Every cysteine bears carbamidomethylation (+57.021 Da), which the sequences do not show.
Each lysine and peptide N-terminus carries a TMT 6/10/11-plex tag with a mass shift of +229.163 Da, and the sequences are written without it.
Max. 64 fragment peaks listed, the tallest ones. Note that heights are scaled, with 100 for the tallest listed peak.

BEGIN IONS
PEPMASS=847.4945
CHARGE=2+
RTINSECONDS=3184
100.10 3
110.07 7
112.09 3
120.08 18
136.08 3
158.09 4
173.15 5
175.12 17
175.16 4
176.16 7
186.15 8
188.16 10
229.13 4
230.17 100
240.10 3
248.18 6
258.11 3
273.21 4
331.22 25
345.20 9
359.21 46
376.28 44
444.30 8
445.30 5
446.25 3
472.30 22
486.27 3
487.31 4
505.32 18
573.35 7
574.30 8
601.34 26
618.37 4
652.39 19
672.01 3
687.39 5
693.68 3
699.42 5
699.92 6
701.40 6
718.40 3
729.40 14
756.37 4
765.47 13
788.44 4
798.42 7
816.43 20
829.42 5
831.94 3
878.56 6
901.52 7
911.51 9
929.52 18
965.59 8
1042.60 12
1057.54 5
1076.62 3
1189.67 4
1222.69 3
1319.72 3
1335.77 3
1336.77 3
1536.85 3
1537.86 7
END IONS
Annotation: y1 376.28; y2 505.32; y3 652.39; y4 765.47; y5 878.56; y6 965.59; y8 1222.69; y9 1335.77; b1 359.21; b2 472.30; b3 601.34; b4 729.40; b5 816.43; b6 929.52; b7 1042.60; b8 1189.67; y2-18 487.31; y7-17 1076.62; b5-18 798.42; b6-18 911.51; a1 331.22; a2 444.30; a3 573.35; a4 701.40; a5 788.44; a6 901.52; EQ-18 internal 240.10; EQ internal 258.11; imm(F) 120.08; tag ion 230.17; y9 M+1 1336.77
Leading candidate: ELEQSLLFEK, 99%
Modifications: only the fixed ones
Molecular formula: C72[13C]8H130N14[15N]2O23
Monoisotopic mass: 1692.9704 Da
Precursor error: +2.4 ppm
Matched intensity: 74%
Bonds covered: 9 of 9
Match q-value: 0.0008
Measured neutral mass: 1692.974 Da
Stretches of unproven order: none

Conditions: Source species: Mus musculus. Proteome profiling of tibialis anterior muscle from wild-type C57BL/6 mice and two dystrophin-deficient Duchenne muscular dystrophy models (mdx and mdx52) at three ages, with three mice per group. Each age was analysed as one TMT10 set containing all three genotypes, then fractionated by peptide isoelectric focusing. Sample details: strain: C57BL/6 background; material: tibialis anterior muscle; health: mixed: healthy and Duchenne muscular dystrophy models; multiplexed genotypes: wild type, mdx, mdx52 (3 mice each); fraction: IEF fraction 33. The protease here was trypsin. The peptide ions were fragmented by HCD; the mass spectrometer was Q Exactive.